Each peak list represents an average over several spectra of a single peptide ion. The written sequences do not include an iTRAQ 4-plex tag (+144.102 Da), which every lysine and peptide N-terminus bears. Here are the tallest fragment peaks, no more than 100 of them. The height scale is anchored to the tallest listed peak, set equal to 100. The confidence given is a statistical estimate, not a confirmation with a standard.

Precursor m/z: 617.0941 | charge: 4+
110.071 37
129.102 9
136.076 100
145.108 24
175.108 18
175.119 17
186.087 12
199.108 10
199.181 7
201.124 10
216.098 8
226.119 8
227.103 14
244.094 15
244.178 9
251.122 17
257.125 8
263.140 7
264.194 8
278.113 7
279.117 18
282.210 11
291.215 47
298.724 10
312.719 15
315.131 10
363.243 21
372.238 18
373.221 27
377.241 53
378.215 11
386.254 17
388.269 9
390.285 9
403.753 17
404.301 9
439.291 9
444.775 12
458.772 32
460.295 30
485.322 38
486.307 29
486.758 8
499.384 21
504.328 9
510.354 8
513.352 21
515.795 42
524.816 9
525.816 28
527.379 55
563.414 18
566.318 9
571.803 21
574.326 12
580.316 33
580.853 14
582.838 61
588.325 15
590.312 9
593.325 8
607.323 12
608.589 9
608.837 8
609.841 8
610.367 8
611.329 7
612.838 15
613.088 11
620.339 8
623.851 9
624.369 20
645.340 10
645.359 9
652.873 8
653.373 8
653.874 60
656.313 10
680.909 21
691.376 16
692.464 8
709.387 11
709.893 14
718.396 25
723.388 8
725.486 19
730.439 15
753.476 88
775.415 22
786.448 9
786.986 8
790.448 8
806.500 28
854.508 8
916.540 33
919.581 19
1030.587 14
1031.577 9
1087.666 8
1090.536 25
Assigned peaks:
136.076,immonium Y
145.108,cleaved tag
186.087,int. AN
199.108,int. PE-CO
216.098,int. NE-CO
227.103,int. PE
244.094,int. NE
257.125,int. AAN
264.194,b3²⁺
278.113,int. YN
282.210,y2²⁺
291.215,y1
312.719,b4²⁺
315.131,int. NEA
377.241,b5²⁺
403.753,y4²⁺
458.772,b6²⁺
460.295,y5²⁺
499.384,a3
510.354,b3-NH3
515.795,b7²⁺
525.816,y6²⁺
527.379,b3
563.414,y2
571.803,b8-NH3²⁺
574.326,y7-NH3²⁺
580.316,b8²⁺
582.838,y7²⁺
607.323,b9-NH3²⁺
609.841,y8-NH3²⁺
612.838,parent-NH3⁴⁺
613.088,parent-NH3⁴⁺+i
645.359,y9-NH3²⁺
653.874,y9²⁺
709.387,y10-H2O²⁺
709.893,y10-H2O²⁺+i
718.396,y10²⁺
725.486,a5
753.476,b5
775.415,y11²⁺
806.500,y4
916.540,b6
919.581,y5
1030.587,b7
1031.577,b7+i
Top candidate: RLIPEYNEAANMLNEKK - 99%
PTMs: only the fixed ones
Chemical formula: C100[13C]9H181N28[15N]3O31S
Monoisotopic mass: 2464.3473 Da
Order taken from the database: R1-I3, N14-E15

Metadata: Material from Plasmodium falciparum was analysed. Note that fragmentation was by HCD.